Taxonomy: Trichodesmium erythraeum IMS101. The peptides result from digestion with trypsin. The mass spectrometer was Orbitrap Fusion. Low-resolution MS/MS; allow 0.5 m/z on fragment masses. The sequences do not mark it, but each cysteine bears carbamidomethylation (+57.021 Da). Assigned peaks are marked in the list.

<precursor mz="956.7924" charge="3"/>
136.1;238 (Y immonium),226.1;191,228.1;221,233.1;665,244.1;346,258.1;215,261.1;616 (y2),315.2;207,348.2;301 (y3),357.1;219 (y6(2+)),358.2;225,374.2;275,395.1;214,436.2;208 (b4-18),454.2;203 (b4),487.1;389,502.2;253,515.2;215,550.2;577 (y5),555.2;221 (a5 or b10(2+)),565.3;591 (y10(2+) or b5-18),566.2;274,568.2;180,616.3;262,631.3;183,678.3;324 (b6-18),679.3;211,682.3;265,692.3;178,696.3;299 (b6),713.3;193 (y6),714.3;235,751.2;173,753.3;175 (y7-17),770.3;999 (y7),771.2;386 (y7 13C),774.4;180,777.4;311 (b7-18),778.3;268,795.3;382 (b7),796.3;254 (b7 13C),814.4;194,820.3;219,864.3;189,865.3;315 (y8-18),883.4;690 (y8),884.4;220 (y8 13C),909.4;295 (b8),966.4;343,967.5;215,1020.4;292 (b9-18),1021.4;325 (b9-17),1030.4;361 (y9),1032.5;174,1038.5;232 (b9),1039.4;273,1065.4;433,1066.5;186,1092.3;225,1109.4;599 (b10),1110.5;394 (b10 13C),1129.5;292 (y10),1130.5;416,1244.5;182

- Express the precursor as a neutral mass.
  2867.355 Da; that is (m/z − 1.00728) times 3.

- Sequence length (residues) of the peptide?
  25 residues.

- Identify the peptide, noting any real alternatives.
  - EPINELVNEAPYLQEVM(ox)LGYSDSNK [confident]

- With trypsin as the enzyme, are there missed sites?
  No site was missed.

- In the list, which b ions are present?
  b4, b6, b7, b8, b9 and b10.

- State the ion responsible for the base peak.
  The ion observed at m/z 770.3 is y7. It represents the last 7 residues (GYSDSNK), charge 1+.